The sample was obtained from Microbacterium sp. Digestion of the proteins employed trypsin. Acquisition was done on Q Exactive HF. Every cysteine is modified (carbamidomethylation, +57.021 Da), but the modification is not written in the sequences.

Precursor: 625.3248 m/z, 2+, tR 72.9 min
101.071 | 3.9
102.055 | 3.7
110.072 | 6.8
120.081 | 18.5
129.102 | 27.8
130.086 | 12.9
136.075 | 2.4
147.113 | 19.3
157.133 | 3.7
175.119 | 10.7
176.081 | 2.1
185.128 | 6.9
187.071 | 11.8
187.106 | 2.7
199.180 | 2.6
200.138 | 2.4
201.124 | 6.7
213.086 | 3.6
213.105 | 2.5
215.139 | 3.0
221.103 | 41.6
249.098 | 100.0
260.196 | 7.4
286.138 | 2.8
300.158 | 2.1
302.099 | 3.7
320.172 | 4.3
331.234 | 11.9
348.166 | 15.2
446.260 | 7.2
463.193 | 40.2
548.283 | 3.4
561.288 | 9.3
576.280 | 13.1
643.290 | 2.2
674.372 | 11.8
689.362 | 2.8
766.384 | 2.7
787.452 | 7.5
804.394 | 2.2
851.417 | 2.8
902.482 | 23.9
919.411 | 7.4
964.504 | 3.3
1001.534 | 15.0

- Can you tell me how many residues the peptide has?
  11 residues in total.

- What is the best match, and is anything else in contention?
  (-17.03)-QHVDLIDDALK (prob. 99%)

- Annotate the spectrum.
  249.098 is b2, 221.103 is a2, 463.193 is b4, 129.102 is y1-H2O, 902.482 is y8, 147.113 is y1, 348.166 is b3, 576.280 is b5, 130.086 is y1-NH3, 331.234 is y3, 674.372 is y6, 187.071 is internal DA, 561.288 is y5, 787.452 is y7, 260.196 is y2, 919.411 is b8, 446.260 is y4, 185.128 is internal AL, 110.072 is H immonium, 320.172 is a3, 101.071 is Q immonium, 302.099 is internal DDA, 157.133 is internal AL-CO, 548.283 is a5, 689.362 is b6, 804.394 is b7, 300.158 is internal DAL

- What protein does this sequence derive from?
  Ribosome recycling factor (frr, A0ACD4B1T8, Microbacterium maritypicum), residues 165 to 175.

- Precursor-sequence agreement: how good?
  Expected m/z 625.3248; deviation 0.0 ppm.

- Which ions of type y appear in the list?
  y1, y2, y3, y4, y5, y6, y7 and y8.

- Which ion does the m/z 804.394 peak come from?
  The peak at m/z 804.394 comes from b7, that is, the first 7 residues (QHVDLID), charge 1+.